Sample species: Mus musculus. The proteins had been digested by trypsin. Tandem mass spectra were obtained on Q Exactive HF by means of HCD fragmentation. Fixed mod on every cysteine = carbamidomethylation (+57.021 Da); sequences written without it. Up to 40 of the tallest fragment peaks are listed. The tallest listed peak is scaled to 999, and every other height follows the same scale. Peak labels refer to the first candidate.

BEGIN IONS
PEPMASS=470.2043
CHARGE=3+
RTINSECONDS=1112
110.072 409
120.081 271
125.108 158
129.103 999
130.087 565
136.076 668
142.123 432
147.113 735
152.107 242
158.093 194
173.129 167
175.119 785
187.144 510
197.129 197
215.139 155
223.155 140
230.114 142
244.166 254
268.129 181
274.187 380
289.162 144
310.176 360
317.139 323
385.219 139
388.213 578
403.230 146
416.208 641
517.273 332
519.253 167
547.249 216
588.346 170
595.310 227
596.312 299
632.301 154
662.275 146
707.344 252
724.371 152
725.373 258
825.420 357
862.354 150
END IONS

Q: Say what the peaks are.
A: 175.119 (y1) | 274.187 (y2) | 403.230 (y3) | 517.273 (y4) | 632.301 (y5) | 862.354 (y7) | 317.139 (b2) | 416.208 (b3) | 547.249 (b4) | 662.275 (b5) | 158.093 (y1-NH3) | 385.219 (y3-H2O) | 388.213 (a3) | 519.253 (a4)

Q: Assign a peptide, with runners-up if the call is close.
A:
* RCVMDDDNEVR | confident, 99%

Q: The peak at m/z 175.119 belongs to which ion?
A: Identity of m/z 175.119: y1 - the last residue (R), charge 1+.

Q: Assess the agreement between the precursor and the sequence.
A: Using the theoretical m/z of 470.2030, one obtains an error of +2.8 ppm.